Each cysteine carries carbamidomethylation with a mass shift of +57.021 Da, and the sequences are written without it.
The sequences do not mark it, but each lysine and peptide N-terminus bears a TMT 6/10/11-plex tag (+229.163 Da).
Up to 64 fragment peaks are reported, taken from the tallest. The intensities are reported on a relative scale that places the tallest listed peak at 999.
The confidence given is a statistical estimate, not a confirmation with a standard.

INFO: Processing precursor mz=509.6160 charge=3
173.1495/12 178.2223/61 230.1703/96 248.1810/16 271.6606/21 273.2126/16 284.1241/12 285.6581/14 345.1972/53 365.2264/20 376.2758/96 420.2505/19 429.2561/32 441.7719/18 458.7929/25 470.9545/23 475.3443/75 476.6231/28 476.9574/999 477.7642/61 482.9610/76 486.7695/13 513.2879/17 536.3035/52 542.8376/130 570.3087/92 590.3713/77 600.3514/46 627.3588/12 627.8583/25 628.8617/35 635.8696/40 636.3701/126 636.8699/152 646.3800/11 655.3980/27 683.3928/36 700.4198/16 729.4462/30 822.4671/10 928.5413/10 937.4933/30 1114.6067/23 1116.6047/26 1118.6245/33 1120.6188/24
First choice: DVS[Phospho]GLRDVK (0.99)
PTMs: phosphorylation on S3; Molecular formula: C57[13C]8H114N15[15N]2O22P; Theoretical neutral mass: 1525.8271 Da; Precursor error: -0.6 ppm; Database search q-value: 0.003; Species: Mus musculus; Stretches of unproven order: V2-S3, G4-R6
Fragment annotation: 230.17 [cleaved tag], 345.20 [b1], 365.23 [y4-NH3^2+], 376.28 [y1], 420.25 [b6-H3PO4^2+], 458.79 [y6^2+], 475.34 [y2], 476.96 [precursor-H3PO4^3+], 477.76 [b7-H3PO4^2+], 513.29 [b3-H3PO4], 542.84 [y8-H3PO4^2+], 570.31 [b4-H3PO4], 590.37 [y3], 683.39 [b5-H3PO4], 729.45 [y4-NH3]

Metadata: Source organism: Mus musculus. Sample details: strain: mouse embryonic fibroblasts; material: cells; medium: 25 mM glucose medium; extract: Fe-NTA phosphopeptide enrichment; mixed genotypes: IRE1 knockout and IRE1 knockout with IRE1-HA re-expression. Cleavage enzyme: trypsin. Spectra were recorded on Orbitrap Fusion Lumos using HCD fragmentation.